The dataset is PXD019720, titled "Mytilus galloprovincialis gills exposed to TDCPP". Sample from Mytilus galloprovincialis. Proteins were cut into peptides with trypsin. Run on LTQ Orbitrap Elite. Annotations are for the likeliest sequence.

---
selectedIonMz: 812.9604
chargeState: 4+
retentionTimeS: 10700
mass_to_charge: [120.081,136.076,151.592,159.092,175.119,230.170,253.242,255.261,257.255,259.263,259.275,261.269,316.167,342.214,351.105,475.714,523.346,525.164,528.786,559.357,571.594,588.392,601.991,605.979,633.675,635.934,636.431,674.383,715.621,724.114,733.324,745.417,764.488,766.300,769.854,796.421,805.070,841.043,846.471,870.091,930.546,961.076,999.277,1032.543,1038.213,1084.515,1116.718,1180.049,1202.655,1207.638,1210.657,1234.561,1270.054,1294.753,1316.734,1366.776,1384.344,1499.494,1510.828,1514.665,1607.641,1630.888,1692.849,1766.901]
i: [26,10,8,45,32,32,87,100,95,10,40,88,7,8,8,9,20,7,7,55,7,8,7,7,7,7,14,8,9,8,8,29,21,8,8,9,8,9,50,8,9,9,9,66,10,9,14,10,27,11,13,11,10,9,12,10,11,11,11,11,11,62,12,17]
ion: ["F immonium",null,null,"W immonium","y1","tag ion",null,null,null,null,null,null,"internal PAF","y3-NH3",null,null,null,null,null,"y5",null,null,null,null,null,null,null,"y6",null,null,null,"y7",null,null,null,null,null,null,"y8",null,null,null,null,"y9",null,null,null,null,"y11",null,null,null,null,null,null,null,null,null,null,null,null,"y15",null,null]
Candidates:
1) [+229.1629]-SK[+229.1629]LQSFSEPRPAFLAVWTADTVALR: 90%
Molecular formula: C144[13C]8H240N36[15N]2O40
Calculated mass: 3247.8123 Da
Share of listed intensity explained: 34%
Backbone bonds with an ion: 8 of 24
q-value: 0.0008
Observed mass: 3247.812 Da